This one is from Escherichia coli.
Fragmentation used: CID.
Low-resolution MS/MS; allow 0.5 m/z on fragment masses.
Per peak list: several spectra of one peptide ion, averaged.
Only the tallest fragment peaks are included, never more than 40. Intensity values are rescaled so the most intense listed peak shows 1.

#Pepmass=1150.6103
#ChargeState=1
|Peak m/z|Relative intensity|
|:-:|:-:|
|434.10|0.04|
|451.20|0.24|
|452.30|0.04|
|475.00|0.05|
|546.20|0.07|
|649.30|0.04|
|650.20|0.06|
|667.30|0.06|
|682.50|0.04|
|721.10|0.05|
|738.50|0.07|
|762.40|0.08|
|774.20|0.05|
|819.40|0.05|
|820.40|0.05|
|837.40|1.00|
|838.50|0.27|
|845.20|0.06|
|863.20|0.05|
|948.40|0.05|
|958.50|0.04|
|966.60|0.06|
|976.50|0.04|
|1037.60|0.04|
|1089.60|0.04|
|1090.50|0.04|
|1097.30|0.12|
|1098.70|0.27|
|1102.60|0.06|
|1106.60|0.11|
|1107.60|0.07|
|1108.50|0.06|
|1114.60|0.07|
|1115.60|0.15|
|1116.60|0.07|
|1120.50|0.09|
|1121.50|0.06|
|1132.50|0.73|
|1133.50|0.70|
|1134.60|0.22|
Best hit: LAEVASEYLR (confidence 99%)
Modifications: none; Formula: C51H83N13O17; Monoisotopic mass: 1149.6030 Da; Explained intensity: 43%; Backbone bonds with an ion: 3 of 9
Peak labels:
451.20 → y(3)
452.30 → y(3) isotope
667.30 → y(5)
837.40 → y(7)
838.50 → y(7) isotope
958.50 → b(9)-H2O
1132.50 → parent-H2O